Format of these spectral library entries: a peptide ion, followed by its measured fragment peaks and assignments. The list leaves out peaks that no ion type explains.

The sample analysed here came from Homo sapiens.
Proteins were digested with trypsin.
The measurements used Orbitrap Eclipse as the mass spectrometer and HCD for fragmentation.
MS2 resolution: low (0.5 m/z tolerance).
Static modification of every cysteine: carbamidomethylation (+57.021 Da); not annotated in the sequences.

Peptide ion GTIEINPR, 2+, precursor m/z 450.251
742.5 [11] <y6 isotope>
741.4 [27] <y6>
629.4 [26] <y5 isotope>
628.4 [76] <y5>
610.4 [10] <b6-H2O or y5-H2O>
500.3 [13] <y4 isotope>
499.3 [59] <y4>
441.3 [6] <precursor-H2O++>
401.2 [5] <b4>
386.2 [19] <y3>
373.2 [18] <a4>
369.1 [6] <y3-NH3>
272.1 [26] <y2 or b3>
254.1 [19] <b3-H2O or y2-H2O>
175.1 [12] <y1>
159.1 [10] <b2>
141.1 [6] <b2-H2O>
86.1 [100] <immonium L/I>
Posterior probability: 90%